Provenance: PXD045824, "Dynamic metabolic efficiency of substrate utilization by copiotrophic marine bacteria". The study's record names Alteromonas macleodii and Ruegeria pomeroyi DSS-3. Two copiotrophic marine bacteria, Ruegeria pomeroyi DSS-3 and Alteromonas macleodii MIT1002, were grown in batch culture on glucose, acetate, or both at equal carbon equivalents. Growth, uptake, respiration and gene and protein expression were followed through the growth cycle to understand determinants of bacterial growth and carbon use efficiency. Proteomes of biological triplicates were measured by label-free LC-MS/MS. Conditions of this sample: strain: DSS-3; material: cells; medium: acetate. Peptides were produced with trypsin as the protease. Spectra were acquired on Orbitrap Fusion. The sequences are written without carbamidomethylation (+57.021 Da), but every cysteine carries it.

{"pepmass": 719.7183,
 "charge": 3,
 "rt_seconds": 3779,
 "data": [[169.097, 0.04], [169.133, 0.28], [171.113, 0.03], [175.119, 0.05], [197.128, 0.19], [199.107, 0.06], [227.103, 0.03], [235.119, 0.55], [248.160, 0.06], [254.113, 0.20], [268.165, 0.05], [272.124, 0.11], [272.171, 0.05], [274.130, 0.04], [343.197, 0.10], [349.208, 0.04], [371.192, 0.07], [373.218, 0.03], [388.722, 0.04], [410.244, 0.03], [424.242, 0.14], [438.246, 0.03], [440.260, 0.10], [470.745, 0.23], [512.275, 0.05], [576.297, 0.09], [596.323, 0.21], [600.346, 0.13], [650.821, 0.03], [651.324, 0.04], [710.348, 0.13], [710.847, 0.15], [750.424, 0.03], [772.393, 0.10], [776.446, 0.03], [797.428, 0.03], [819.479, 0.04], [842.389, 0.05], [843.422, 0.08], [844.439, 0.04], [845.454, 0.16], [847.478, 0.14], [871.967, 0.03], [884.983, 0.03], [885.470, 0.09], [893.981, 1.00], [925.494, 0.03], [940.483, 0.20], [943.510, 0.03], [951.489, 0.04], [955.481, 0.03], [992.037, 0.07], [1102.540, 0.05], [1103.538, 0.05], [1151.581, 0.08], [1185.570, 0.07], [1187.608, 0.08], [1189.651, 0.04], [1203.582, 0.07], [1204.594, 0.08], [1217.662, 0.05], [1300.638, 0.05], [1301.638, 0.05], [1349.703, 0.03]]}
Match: SSPVPPSRPAGLAPAGDQVTPR
Reliability: 99%
Runners-up: none found
Modified residues: none
Formula: C93H153N29O30
Mass error: -0.3 ppm
Matched intensity: 52%
Backbone bonds with an ion: 10 of 21
Organism: Ruegeria pomeroyi
Observed mass: 2156.133 Da
Ions assigned: 175.119 is y1, 272.171 is y2, 373.218 is y3, 600.346 is y5, 772.393 is y7, 940.483 is y9, 470.745 is y9²⁺, 1349.703 is y14, 845.454 is y17²⁺, 893.981 is y18²⁺, 272.124 is b3, 371.192 is b4, 1217.662 is b13, 884.983 is y18-H2O²⁺, 885.470 is y18-NH3²⁺, 254.113 is b3-H2O, 343.197 is a4, 169.097 is internal PA, 169.133 is internal PV-CO, 171.113 is internal GL, 197.128 is internal PV, 199.107 is internal TP, 438.246 is internal PPSR
Another precursor seems to contribute: HPTFLSNEYTTK (2+), giving 235.119 is b2, 248.160 is y2, 349.208 is y3, 512.275 is y4, 842.389 is y7, 1102.540 is y9, 1203.582 is y10, 1300.638 is y11